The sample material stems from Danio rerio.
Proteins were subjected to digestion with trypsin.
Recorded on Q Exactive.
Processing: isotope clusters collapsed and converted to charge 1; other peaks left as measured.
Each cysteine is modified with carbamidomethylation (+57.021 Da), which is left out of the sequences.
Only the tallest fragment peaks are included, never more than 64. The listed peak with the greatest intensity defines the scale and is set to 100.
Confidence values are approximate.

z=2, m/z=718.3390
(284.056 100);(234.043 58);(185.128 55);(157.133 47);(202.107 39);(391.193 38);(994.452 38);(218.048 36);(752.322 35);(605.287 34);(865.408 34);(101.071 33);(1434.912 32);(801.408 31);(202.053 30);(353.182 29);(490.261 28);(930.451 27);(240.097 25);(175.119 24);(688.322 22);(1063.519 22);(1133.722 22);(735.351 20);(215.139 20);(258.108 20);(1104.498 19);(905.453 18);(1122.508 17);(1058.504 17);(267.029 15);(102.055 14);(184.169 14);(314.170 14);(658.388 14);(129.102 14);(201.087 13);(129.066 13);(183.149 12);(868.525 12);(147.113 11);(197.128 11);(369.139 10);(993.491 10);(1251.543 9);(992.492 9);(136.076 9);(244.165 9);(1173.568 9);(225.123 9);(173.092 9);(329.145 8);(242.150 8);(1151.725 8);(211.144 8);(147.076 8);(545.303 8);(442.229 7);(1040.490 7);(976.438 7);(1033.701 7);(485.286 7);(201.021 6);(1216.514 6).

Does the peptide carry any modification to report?
Yes - oxidation on M7.

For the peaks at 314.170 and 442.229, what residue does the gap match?
The gap amounts to 128.059; the matching residue is glutamine (Q) at residue mass 128.059.

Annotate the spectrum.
{"101.071": "imm(Q)", "102.055": "imm(E)", "157.133": "a2", "175.119": "y1", "185.128": "b2", "314.170": "b3", "329.145": "internal AEQ", "391.193": "y3", "442.229": "b4", "490.261": "y4", "605.287": "y5", "688.322": "y6-CH4SO", "752.322": "y6", "801.408": "y7-CH4SO", "865.408": "y7", "930.451": "y8-CH4SO", "976.438": "y8-H2O", "994.452": "y8", "1058.504": "y9-CH4SO", "1104.498": "y9-H2O", "1122.508": "y9", "1251.543": "y10"}

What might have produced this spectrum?
LAEQELM[Oxidation]DVSER, confident

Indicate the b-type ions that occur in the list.
b2, b3 and b4.

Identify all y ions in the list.
y1, y3, y4, y5, y6, y7, y8, y9 and y10.